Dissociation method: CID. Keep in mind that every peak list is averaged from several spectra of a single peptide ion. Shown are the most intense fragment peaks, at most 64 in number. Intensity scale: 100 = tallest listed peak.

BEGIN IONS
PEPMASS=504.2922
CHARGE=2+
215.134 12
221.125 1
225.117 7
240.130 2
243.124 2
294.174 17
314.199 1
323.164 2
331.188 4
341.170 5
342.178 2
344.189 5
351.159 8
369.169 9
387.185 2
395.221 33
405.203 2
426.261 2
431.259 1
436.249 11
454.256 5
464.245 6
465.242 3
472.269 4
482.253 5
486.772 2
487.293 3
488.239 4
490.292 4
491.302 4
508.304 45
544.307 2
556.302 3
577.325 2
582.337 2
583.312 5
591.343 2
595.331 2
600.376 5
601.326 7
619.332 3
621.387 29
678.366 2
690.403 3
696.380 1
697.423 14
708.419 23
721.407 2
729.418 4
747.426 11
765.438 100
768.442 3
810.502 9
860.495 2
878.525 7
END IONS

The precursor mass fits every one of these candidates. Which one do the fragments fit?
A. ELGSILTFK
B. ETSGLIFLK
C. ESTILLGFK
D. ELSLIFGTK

A
Matched b and y ion counts: 8 for A, 3 for B, 3 for C and 3 for D.

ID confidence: 99%
Peak identities:
y7: 765.438
y4: 508.304
y3: 395.221
y5: 621.387
y6: 708.419
y2: 294.174
a2: 215.134
y7-H2O: 747.426
b4-H2O: 369.169
y8: 878.525
b2-H2O: 225.117
b5-H2O: 482.253
y4-H2O: 490.292
y6-H2O: 690.403
y8-H2O: 860.495
b4: 387.185
b6-H2O: 595.331
b7-H2O: 696.380
int(SIL): 314.199